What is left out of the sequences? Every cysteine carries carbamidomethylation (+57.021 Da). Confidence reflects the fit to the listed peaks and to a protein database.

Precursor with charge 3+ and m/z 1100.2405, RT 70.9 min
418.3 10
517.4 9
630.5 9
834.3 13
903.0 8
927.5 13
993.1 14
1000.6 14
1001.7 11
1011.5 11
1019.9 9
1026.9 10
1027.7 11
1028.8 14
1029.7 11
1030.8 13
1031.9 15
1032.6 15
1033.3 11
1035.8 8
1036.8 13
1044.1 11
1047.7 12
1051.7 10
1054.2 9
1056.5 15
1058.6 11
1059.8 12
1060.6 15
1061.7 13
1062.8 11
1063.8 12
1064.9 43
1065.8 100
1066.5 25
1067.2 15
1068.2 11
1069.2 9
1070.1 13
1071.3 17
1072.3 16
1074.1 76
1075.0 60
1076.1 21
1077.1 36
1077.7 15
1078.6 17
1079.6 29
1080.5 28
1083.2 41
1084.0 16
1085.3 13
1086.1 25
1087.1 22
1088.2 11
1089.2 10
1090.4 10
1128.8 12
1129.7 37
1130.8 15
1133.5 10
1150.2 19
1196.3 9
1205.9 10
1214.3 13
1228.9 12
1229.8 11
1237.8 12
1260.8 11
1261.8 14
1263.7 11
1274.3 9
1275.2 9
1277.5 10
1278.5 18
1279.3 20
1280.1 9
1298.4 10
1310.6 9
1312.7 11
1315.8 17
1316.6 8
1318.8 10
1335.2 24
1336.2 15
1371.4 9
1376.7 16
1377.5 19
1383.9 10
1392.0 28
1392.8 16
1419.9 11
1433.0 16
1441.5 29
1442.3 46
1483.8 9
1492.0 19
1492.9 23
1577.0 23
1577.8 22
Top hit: [+43.0058]-TKQFAPIHAEAPEFIEMSVEQEILVTGIK
Match probability: 75%
Observed mass: 3297.700 Da
Marked peaks: y10 at 1129.7, b24^2 at 1392.0, b23^2 at 1335.2, b28^2 at 1577.0, b20^2 at 1150.2, b26^2 at 1492.0, y12 at 1315.8, y10 iso1 at 1130.8, y19^2 at 1067.2, y18^2 at 1031.9, y9 at 1000.6, b21^2 at 1214.3, y9 iso1 at 1001.7, y4 at 418.3, y5 at 517.4, y6 at 630.5

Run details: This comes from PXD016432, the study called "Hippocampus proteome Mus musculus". Sample from Mus musculus. Digest: trypsin. The spectra come from Orbitrap Fusion ETD, and fragmentation was by CID. Fragments were measured at unit resolution, so match them within 0.5 m/z.